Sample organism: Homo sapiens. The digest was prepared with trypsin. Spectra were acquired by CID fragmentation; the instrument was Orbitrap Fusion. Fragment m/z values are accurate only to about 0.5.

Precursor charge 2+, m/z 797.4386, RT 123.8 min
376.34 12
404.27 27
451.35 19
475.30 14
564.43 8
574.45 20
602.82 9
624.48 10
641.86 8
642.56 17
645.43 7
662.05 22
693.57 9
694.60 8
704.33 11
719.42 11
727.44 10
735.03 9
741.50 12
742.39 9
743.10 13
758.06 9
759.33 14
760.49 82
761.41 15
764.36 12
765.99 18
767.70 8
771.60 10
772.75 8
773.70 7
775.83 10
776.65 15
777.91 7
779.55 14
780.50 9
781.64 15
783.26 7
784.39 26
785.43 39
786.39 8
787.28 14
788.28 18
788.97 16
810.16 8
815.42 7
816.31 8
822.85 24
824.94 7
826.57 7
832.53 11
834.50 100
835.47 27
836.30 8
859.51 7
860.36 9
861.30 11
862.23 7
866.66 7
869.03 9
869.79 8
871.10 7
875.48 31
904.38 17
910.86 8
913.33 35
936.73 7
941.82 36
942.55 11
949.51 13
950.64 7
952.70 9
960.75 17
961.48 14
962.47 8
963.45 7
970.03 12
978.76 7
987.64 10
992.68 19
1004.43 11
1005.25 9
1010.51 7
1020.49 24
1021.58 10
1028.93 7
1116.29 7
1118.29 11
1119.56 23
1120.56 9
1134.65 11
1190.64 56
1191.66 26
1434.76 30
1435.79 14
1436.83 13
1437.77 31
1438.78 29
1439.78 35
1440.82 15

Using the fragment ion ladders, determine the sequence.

The precursor m/z of 797.4386 at charge 2+ translates to a neutral mass of 1592.863 Da.

y ladder, read from the C-terminal end, beginning with water plus a proton (19.018):
y(n) 834.50: +815.48 = a stretch that the mass alone does not identify
y(n) 949.51: +115.01 = D
y(n) 1020.49: +70.98 = A
y(n) 1119.56: +99.07 = V
y(n) 1190.64: +71.08 = A
Intact peptide (MH+) less the final y ion: 403.23 = V with the terminal +304.21

b-ion ladder, read starting at the N-terminus, from a single proton (1.007):
b1 404.27: +403.26 = V with the terminal +304.21
b2 475.30: +71.03 = A
b3 574.45: +99.15 = V
b4 645.43: +70.98 = A
b5 760.49: +115.06 = D
b6 859.51: +99.02 = V
b7 987.64: +128.13 = Q
b8 1134.65: +147.01 = F
Spacing between the final b ion and MH+ minus water: 441.21 = a stretch that the mass alone does not identify

The steps fix (+304.21)-VAVADVQF<gap 441.21>, where a mass stands for residues that they leave open.

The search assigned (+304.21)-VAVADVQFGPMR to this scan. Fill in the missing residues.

GPMR accounts for the 441.21 gap (calc. 441.216).
Its calculated mass is 1592.867 Da, and the precursor gives 1592.863.

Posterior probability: 99%
Annotation: {"y7": 834.50, "b5": 760.49, "y11": 1190.64, "b1": 404.27, "y7 M+1": 835.47, "y9": 1020.49, "y10": 1119.56, "b3": 574.45, "b5 M+1": 761.41, "b2": 475.30, "y8": 949.51, "a1": 376.34, "b8": 1134.65, "y9 M+1": 1021.58, "b7": 987.64, "y10 M+1": 1120.56, "b6": 859.51, "y8 M+1": 950.64, "b4": 645.43}